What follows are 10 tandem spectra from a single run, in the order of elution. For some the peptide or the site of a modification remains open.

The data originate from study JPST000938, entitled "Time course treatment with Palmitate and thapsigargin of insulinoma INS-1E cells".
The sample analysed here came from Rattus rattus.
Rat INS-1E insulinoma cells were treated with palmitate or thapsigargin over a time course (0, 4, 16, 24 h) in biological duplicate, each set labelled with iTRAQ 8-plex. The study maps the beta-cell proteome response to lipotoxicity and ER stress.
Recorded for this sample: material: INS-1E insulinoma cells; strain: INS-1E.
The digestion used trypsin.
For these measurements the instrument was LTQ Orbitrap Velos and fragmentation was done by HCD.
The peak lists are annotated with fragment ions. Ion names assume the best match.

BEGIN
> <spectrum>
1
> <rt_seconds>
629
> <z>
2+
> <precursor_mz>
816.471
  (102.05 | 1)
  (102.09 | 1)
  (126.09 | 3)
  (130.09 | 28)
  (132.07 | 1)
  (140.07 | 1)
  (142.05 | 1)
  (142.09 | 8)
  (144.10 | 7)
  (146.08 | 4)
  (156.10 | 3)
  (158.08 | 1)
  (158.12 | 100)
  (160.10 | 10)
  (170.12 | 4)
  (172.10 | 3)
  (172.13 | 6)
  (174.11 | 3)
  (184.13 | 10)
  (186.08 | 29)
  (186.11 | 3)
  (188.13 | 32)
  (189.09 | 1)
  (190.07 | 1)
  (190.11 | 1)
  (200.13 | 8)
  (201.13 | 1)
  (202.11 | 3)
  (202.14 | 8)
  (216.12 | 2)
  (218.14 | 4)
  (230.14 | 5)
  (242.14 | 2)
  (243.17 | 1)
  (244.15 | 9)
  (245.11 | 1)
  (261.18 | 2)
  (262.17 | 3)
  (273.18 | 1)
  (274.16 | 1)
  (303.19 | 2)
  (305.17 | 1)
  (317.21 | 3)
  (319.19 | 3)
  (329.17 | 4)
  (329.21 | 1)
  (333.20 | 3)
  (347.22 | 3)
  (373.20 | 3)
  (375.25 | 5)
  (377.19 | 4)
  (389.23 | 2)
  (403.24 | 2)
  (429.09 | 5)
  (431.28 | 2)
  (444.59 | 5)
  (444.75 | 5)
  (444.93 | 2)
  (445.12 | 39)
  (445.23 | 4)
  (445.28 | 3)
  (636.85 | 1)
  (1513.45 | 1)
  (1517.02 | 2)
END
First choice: not identified

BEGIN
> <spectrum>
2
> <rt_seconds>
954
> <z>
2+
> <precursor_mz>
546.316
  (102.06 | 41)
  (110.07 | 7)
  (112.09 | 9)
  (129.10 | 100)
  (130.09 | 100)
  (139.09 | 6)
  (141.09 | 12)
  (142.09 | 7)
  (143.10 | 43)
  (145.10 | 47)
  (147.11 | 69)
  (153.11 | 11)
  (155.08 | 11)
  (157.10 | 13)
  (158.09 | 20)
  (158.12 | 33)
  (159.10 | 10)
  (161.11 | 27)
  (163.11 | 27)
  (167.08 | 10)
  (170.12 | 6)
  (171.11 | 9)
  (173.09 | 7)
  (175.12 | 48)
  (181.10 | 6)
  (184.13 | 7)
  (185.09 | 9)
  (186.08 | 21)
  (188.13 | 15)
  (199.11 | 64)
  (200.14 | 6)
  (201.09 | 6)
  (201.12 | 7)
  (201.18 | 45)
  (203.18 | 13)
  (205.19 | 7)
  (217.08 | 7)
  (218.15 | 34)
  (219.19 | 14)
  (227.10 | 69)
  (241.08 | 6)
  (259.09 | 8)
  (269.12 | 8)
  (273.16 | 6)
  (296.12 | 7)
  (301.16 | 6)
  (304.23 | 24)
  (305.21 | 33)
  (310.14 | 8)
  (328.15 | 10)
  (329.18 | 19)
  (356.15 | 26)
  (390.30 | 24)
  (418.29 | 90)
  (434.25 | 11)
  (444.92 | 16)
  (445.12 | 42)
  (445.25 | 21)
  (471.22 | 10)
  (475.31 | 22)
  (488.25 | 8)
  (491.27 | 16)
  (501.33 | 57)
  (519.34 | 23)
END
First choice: unassigned

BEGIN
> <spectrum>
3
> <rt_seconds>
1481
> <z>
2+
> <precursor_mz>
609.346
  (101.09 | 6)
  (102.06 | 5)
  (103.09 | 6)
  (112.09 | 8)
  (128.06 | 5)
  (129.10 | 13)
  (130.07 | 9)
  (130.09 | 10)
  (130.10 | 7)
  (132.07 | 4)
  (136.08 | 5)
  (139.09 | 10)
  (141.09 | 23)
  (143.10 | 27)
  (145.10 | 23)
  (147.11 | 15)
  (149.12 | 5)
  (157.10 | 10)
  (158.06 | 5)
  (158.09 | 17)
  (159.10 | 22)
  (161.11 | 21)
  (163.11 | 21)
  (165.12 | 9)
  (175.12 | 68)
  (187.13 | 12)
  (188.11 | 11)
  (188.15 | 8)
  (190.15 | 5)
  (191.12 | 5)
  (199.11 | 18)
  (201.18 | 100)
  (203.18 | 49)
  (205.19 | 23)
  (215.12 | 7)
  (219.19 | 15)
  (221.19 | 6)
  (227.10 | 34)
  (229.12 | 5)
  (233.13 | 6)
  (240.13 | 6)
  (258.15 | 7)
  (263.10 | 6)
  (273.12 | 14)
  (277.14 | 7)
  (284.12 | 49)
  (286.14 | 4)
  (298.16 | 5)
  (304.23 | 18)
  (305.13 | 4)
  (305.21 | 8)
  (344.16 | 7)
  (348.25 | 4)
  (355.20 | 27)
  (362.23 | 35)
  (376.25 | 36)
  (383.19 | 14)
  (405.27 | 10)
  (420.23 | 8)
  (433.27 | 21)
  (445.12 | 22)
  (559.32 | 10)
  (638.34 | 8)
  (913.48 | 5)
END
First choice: not identified

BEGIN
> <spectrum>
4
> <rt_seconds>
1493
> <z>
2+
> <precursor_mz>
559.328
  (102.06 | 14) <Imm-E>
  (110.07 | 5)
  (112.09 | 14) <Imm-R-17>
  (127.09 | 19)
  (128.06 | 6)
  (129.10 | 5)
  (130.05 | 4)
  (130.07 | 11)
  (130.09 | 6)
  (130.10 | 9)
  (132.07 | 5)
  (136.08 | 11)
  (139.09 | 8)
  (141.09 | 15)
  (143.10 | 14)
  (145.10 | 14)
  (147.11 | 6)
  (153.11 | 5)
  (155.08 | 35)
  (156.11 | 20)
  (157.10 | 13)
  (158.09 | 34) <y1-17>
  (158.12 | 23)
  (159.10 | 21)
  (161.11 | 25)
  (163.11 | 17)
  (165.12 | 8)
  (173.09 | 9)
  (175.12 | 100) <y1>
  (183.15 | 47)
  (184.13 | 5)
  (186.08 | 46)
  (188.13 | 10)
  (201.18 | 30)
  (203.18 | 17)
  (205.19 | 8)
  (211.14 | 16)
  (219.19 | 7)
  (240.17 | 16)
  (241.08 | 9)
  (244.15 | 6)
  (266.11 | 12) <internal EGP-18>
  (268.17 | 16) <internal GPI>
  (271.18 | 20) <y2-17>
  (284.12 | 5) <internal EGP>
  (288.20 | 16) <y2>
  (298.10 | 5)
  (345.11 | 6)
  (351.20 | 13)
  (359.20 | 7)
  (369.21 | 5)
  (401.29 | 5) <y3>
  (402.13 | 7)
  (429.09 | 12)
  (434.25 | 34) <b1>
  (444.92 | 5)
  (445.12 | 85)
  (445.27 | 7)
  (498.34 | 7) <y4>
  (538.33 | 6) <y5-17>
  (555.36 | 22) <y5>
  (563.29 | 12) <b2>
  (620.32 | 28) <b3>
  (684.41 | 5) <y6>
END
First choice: [iTRAQ8plex]-EEGPIIR - 95%
Chemical formula: C42[13C]7H84N13[15N]O15; Calculated monoisotopic mass: 1116.6446 Da; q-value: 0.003; From protein: Rho guanine nucleotide exchange factor 11 (Arhgef11, Q9ES67)

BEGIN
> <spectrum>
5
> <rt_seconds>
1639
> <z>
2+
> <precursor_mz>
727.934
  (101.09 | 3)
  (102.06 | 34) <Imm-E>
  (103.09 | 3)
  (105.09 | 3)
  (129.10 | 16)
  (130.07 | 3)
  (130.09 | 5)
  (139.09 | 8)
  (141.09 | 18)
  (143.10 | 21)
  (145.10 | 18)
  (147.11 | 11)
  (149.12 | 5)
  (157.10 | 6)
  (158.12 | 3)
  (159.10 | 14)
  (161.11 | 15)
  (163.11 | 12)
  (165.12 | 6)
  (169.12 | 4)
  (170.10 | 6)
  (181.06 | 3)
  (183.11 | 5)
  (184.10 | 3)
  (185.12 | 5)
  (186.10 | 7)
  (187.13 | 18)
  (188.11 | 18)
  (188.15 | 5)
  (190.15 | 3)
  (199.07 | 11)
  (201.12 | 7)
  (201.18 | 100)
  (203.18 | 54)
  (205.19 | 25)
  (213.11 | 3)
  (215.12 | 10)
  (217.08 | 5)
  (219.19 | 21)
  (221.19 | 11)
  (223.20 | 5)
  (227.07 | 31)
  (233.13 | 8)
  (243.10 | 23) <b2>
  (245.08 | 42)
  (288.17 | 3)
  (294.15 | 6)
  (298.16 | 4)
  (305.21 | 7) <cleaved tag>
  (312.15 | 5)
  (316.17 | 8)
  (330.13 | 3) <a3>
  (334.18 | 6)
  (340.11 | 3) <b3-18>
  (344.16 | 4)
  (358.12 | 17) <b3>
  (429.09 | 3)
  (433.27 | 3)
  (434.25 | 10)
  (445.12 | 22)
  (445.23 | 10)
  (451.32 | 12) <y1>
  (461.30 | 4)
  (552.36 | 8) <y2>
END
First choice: [Acetyl]-AEDIK[iTRAQ8plex]TK[iTRAQ8plex] - 75%

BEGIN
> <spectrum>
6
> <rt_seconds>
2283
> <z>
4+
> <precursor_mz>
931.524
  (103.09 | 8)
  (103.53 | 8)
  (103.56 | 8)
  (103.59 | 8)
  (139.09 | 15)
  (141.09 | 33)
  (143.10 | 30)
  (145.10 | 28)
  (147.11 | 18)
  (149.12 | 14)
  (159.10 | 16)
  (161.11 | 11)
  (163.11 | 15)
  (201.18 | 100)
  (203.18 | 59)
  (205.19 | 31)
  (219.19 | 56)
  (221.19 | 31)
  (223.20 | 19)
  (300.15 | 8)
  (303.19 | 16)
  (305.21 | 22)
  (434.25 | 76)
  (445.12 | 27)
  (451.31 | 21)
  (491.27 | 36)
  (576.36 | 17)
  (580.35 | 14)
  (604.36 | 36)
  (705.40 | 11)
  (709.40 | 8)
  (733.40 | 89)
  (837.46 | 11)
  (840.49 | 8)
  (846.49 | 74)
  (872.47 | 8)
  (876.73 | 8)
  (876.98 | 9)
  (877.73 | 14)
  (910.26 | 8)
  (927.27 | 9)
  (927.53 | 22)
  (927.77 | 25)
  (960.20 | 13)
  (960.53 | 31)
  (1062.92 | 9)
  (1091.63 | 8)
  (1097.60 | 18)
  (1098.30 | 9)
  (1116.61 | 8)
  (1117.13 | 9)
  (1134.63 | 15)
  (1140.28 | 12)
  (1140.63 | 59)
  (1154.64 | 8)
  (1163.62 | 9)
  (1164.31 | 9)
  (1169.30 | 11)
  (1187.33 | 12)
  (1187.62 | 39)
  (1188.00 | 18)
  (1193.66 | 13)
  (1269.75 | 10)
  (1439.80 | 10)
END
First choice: unknown

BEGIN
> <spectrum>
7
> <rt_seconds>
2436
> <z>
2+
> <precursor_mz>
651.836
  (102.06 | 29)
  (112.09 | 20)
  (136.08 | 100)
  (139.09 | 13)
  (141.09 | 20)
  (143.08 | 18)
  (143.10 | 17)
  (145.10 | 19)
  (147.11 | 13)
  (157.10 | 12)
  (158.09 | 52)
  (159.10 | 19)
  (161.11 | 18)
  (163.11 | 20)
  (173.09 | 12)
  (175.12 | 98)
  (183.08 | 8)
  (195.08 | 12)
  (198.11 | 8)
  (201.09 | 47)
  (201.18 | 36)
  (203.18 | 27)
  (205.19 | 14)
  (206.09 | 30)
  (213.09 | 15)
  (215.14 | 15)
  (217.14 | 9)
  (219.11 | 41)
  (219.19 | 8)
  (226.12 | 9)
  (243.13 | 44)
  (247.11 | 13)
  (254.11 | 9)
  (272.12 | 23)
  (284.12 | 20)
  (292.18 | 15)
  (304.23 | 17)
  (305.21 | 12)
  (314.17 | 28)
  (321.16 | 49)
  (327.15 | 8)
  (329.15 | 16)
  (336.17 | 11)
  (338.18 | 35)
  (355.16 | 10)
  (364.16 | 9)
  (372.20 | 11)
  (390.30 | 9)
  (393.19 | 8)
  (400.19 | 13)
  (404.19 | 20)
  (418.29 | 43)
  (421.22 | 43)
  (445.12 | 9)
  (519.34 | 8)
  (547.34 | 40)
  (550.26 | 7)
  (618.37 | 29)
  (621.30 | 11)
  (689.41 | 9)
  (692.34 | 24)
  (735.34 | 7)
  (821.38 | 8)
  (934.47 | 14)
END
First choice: unassigned

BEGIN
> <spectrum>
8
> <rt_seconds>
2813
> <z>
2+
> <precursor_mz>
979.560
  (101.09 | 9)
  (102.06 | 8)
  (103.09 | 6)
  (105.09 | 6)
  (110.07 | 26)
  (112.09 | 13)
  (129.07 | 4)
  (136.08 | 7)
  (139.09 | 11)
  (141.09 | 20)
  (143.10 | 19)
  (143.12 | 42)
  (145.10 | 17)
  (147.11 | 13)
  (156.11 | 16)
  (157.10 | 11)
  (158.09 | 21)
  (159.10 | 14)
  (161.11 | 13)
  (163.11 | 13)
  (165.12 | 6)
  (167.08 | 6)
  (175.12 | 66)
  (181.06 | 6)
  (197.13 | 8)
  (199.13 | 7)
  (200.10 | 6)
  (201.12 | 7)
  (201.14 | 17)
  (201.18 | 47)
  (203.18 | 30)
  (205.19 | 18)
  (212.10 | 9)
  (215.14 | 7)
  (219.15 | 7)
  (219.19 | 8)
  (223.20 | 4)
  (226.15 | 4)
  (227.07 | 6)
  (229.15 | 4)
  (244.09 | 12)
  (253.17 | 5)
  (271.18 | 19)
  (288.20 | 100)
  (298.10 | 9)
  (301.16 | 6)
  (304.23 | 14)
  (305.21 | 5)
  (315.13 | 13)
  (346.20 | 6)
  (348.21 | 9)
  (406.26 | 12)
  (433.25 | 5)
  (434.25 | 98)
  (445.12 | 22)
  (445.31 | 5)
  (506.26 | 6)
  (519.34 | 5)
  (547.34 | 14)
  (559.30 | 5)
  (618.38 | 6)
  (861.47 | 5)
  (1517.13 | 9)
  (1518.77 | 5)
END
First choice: unknown

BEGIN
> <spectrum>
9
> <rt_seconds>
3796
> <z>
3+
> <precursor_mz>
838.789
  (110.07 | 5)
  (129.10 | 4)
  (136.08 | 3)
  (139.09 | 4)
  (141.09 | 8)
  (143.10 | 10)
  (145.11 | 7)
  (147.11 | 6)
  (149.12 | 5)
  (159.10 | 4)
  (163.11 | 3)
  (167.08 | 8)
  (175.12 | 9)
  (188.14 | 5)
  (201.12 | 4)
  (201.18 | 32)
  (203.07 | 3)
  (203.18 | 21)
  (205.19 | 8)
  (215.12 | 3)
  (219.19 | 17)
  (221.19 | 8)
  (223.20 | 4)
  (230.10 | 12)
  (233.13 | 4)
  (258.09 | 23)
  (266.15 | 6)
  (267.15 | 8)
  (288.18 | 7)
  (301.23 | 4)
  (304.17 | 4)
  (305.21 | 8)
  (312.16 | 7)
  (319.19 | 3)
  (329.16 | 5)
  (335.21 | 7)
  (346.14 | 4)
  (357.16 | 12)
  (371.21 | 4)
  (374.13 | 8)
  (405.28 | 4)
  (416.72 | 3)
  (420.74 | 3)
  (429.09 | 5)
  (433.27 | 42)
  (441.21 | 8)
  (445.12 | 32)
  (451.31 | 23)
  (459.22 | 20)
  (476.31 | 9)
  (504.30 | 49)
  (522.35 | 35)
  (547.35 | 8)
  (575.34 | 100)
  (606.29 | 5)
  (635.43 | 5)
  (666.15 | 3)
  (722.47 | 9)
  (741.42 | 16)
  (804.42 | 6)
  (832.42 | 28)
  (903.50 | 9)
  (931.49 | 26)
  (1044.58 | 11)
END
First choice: no reliable match

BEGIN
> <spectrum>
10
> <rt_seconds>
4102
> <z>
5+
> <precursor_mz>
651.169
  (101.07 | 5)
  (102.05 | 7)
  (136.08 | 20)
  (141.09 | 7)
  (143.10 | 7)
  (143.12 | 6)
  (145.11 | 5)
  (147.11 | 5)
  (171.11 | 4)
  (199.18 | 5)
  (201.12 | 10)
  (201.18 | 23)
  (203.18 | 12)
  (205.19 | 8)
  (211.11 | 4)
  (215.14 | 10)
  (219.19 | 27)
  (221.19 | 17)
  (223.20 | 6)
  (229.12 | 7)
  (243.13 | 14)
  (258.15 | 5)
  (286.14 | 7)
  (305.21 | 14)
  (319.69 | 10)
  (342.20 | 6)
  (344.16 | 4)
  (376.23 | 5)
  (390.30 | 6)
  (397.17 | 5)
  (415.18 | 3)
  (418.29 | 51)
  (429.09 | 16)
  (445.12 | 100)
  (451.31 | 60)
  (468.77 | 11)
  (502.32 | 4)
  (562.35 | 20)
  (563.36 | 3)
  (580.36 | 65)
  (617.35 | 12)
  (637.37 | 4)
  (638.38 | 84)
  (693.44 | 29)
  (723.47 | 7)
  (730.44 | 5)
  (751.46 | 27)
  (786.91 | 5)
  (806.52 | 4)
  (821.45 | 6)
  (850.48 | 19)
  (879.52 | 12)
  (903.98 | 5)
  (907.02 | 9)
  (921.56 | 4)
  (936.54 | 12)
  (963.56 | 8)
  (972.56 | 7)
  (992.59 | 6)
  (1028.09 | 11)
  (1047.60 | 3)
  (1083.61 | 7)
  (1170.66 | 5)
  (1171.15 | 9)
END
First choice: no confident match